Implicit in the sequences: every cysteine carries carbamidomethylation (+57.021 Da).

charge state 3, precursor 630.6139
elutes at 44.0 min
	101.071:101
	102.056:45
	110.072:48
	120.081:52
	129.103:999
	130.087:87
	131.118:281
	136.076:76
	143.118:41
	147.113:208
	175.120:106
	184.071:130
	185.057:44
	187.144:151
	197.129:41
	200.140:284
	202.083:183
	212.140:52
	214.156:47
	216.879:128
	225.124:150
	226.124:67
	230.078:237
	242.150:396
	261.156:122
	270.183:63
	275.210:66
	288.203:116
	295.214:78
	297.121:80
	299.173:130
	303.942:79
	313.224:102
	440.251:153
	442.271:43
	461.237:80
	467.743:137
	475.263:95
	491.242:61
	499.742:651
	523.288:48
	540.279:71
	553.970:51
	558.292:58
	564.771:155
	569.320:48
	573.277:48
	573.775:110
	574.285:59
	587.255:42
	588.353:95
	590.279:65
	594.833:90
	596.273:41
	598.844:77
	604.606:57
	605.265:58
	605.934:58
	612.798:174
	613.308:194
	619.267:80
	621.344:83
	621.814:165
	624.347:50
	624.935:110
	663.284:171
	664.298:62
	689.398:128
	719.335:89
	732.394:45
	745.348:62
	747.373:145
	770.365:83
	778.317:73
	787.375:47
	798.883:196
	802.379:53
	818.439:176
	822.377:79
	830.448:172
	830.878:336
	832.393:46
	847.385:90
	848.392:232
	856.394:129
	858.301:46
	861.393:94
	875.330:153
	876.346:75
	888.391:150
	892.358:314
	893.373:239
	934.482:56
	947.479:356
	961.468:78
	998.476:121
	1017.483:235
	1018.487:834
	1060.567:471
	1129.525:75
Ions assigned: {"y1": 147.113, "y2": 275.210, "y4": 569.320, "y5": 787.375, "y7": 998.476, "y7 2+": 499.742, "y11 2+": 745.348, "y12 2+": 802.379, "y13 2+": 830.878, "y14 2+": 888.391, "b2": 230.078, "b8": 892.358, "y1-H2O": 129.103, "y1-NH3": 130.087, "y5-NH3": 770.365, "y7-CH4SO": 934.482, "y7-CH4SO 2+": 467.743, "y13-CH4SO 2+": 798.883, "y13-NH3 2+": 822.377, "y14-CH4SO 2+": 856.394, "b8-NH3": 875.330, "a2": 202.083, "parent-NH3 3+": 624.935, "Imm-F": 120.081, "Imm-Y": 136.076}
Shortlist:
1. NDGNYRGDPNW[+31.9898]FM[+15.9949]KK	90%
Modifications: dioxidation on W11 and oxidation on M13
Molecular formula: C81H116N24O27S
Calculated monoisotopic mass: 1888.8162 Da
Backbone bonds with an ion: 9 of 14
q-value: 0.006
Protein match: Transgelin (Tagln, P37804)
Position in protein: 141-155
Observed mass: 1888.820 Da
Order taken from the database: Y5-D8, P9-N10, F12-M13

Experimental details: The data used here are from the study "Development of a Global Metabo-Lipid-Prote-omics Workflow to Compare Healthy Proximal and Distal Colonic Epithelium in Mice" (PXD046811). Organism(s): Mus musculus. Sample details: genotype: wild type; health: healthy. The proteins were cleaved with trypsin. Fragmentation: HCD; instrument: Q Exactive HF-X.